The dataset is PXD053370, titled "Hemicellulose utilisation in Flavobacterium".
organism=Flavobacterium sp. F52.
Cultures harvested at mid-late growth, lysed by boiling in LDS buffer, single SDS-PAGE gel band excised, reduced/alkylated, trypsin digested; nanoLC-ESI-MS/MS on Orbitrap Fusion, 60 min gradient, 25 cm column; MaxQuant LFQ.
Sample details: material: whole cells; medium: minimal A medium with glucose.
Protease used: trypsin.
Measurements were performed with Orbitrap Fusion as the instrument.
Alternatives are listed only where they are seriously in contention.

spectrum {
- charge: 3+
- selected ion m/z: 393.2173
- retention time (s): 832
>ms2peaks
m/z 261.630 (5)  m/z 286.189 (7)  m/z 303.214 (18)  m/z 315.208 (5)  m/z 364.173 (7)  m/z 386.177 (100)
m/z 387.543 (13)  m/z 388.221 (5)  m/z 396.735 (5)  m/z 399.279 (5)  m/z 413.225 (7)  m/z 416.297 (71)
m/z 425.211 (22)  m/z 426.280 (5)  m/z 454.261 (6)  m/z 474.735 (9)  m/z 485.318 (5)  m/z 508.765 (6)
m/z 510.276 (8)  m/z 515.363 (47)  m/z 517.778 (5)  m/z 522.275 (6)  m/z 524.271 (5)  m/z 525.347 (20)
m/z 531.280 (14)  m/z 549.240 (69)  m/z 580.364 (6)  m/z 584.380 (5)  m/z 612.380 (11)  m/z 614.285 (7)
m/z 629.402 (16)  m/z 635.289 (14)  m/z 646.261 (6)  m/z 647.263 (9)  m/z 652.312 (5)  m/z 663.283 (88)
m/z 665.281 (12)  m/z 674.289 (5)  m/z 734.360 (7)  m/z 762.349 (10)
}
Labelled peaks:
303.214 y2 +KR
416.297 y3 +L
515.363 y4 +V
629.402 y5 +N
315.208 y5 2+
396.735 y6 2+ +Y
386.177 b3 +RND
549.240 b4 +Y
663.283 b5 +N
762.349 b6 +V
286.189 y2-NH3
612.380 y5-NH3
388.221 y6-NH3 2+
646.261 b5-NH3
635.289 a5
734.360 a6
387.543 precursor-NH3 3+
Top candidate: RNDYNVLKR (confident)
Modifications: none
Elemental formula: C50H84N18O15
Theoretical neutral mass: 1176.6364 Da
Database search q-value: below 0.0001
Measured neutral mass: 1176.630 Da